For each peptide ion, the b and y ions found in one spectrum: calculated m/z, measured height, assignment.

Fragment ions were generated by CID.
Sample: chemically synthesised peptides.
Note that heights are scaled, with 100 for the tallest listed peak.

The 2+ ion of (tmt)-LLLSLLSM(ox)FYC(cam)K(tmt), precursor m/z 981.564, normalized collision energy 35
343.25  33 (b(1)), 376.28  23 (y(1)), 456.34  55 (b(2)), 536.31  32 (y(2)), 569.42  60 (b(3))
653.84  2 (y(8)++), 656.45  52 (b(4)), 697.36  1 (y(9)++), 699.37  36 (y(3)), 753.90  5 (y(10)++)
769.54  65 (b(5)), 810.44  2 (y(11)++), 846.44  45 (y(4)), 882.62  100 (b(6)), 969.65  22 (b(7))
993.47  7 (y(5)), 1080.51  49 (y(6)), 1116.69  5 (b(8)), 1193.59  30 (y(7)), 1263.76  10 (b(9))
1306.67  11 (y(8)), 1393.71  26 (y(9)), 1426.82  8 (b(10)), 1506.79  12 (y(10)), 1586.85  4 (b(11))
1619.87  8 (y(11))

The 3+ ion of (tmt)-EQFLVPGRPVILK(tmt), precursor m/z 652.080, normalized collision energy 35
359.21  8 (b(1)), 376.28  12 (y(1)), 399.79  2 (y(5)++), 477.84  1 (y(6)++), 487.27  8 (b(2))
489.36  13 (y(2)), 554.87  28 (y(8)++), 578.84  87 (b(8)++), 602.44  12 (y(3)), 604.41  7 (y(9)++)
634.34  12 (b(3)), 660.95  7 (y(10)++), 676.90  2 (b(10)++), 701.51  2 (y(4)), 734.48  5 (y(11)++)
747.42  22 (b(4)), 789.98  9 (b(12)++), 798.57  100 (y(5)), 846.49  47 (b(5)), 954.67  1 (y(6))
1000.57  2 (b(7)), 1108.74  5 (y(8))

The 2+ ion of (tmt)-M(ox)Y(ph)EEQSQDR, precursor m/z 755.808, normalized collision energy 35
290.15  12 (y(2)), 317.15  1 (y(5)++), 377.21  9 (b(1)), 418.20  20 (y(3)), 446.19  5 (y(7)++)
505.24  59 (y(4)), 620.24  15 (b(2)), 633.30  62 (y(5)), 749.28  8 (b(3)), 762.34  23 (y(6))
878.32  68 (b(4)), 891.38  6 (y(7)), 1006.38  45 (b(5)), 1093.41  13 (b(6)), 1134.41  33 (y(8))
1221.47  18 (b(7)), 1336.50  100 (b(8))

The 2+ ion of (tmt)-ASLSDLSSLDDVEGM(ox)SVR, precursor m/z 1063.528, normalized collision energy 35
501.32  36 (b(3)), 565.28  18 (y(5)), 588.36  9 (b(4)), 703.38  100 (b(5)), 793.39  36 (y(7))
816.47  18 (b(6)), 903.50  9 (b(7)), 908.41  36 (y(8)), 1023.44  27 (y(9)), 1218.64  45 (b(10))
1310.59  18 (y(12)), 1333.67  55 (b(11)), 1423.67  36 (y(13)), 1561.78  27 (b(13))

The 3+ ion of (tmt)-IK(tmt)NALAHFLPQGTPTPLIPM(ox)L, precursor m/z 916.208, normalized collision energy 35
376.19  13 (y(3)), 677.42  2 (b(8)++), 699.41  1 (y(6)), 733.97  4 (b(9)++), 782.49  1 (b(10)++)
846.52  1 (b(11)++), 897.51  2 (y(8)), 925.56  1 (b(13)++), 1024.61  6 (b(15)++), 1129.67  6 (b(17)++)
1186.22  100 (b(18)++), 1466.92  1 (b(9))

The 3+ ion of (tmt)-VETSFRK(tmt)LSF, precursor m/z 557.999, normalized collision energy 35
253.12  10 (y(2)), 329.24  17 (b(1)), 366.20  2 (y(3)), 440.28  7 (y(5)++), 458.28  76 (b(2))
475.27  29 (b(6)++), 513.82  7 (y(6)++), 607.86  100 (y(8)++), 646.36  32 (b(4)), 653.90  2 (b(7)++)
672.38  46 (y(9)++), 723.46  22 (y(4)), 793.43  10 (b(5))

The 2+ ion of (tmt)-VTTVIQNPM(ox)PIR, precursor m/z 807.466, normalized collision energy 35
288.20  1 (y(2)), 329.24  41 (b(1)), 372.20  2 (y(6)++), 385.26  12 (y(3)), 430.29  19 (b(2))
492.77  8 (y(8)++), 531.33  30 (b(3)), 532.29  8 (y(4)), 542.30  4 (y(9)++), 629.34  28 (y(5))
630.40  56 (b(4)), 743.49  100 (b(5)), 871.45  59 (y(7)), 984.53  37 (y(8)), 985.59  71 (b(7))
1082.64  3 (b(8)), 1083.60  18 (y(9)), 1184.65  16 (y(10)), 1229.68  12 (b(9)), 1285.69  47 (y(11))
1439.81  11 (b(11))

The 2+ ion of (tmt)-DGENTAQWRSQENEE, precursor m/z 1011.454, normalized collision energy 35
345.20  57 (b(1)), 402.22  1 (b(2)), 531.26  8 (b(3)), 644.32  6 (b(9)++), 645.30  6 (b(4))
687.83  1 (b(10)++), 735.28  1 (y(6)), 746.35  6 (b(5)), 751.86  8 (b(11)++), 816.38  31 (b(12)++)
817.39  10 (b(6)), 839.36  2 (y(14)++), 873.41  20 (b(13)++), 891.38  7 (y(7)), 937.93  53 (b(14)++)
945.45  20 (b(7)), 1077.46  11 (y(8)), 1131.53  8 (b(8)), 1205.52  5 (y(9)), 1276.56  7 (y(10))
1287.63  7 (b(9)), 1374.66  1 (b(10)), 1377.60  5 (y(11)), 1491.65  10 (y(12)), 1502.72  2 (b(11))
1631.76  1 (b(12)), 1677.71  100 (y(14))

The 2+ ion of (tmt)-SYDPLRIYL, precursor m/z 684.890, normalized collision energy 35
317.20  1 (b(1)), 480.27  2 (b(2)), 481.27  4 (b(6)++), 537.81  2 (b(7)++), 595.29  89 (b(3))
619.34  5 (b(8)++), 774.49  100 (y(6)), 805.43  1 (b(5)), 1052.58  1 (y(8))

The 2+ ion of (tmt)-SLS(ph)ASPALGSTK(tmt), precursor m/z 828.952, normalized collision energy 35
317.20  6 (b(1)), 376.28  29 (y(1)), 430.29  9 (b(2)), 477.32  6 (y(2)), 564.36  6 (y(3))
597.28  4 (b(3)), 621.38  14 (y(4)), 668.32  2 (b(4)), 670.85  3 (y(11)++), 734.46  100 (y(5))
755.35  17 (b(5)), 805.50  15 (y(6)), 852.41  4 (b(6)), 902.55  53 (y(7)), 923.44  3 (b(7))
989.58  19 (y(8)), 1036.53  8 (b(8)), 1060.62  23 (y(9)), 1093.55  2 (b(9)), 1227.62  3 (y(10))
1281.63  11 (b(11))